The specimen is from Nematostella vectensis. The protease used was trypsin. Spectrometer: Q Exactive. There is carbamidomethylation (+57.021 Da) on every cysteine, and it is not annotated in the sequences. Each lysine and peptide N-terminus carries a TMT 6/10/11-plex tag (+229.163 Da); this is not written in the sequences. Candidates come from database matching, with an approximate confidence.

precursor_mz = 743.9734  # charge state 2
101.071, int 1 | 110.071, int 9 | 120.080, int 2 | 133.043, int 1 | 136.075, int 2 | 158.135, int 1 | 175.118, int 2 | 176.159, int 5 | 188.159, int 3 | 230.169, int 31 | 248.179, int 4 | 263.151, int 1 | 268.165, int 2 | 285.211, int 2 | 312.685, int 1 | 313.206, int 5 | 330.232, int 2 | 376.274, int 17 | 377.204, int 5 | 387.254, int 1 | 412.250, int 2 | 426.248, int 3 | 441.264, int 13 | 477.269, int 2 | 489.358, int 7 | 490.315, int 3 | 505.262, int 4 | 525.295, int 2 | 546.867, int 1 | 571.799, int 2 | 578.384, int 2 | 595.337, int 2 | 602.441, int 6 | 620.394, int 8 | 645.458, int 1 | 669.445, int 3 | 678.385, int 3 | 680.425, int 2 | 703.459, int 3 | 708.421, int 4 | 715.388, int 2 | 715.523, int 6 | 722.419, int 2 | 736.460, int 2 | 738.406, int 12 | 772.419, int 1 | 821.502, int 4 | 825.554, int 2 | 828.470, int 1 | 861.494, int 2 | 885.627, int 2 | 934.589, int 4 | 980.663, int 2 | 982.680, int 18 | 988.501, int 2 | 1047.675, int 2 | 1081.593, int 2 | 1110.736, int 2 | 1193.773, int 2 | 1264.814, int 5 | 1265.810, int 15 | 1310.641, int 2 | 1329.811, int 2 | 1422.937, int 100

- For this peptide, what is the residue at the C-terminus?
  That is lysine (K).

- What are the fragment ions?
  [(376.27, "y1 +K"), (489.36, "y2 +L"), (602.44, "y3 +L"), (715.52, "y4 +I"), (885.63, "y6 +GI"), (982.68, "y7 +P"), (1110.74, "y8 +Q"), (377.20, "b1 +M[Oxidation]"), (505.26, "b2 +Q"), (772.42, "b5 +PGI"), (441.26, "b2-CH4SO"), (595.34, "b4-CH4SO"), (708.42, "b5-CH4SO"), (821.50, "b6-CH4SO"), (934.59, "b7-CH4SO"), (1047.68, "b8-CH4SO"), (477.27, "a2"), (101.07, "imm. Q"), (230.17, "cleaved tag")]

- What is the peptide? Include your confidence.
  M[Oxidation]QPGIILLK
Reliability: high, 99%

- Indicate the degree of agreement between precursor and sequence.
  -2.4 ppm, based on a calculated m/z of 743.9752.

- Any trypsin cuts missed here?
  No.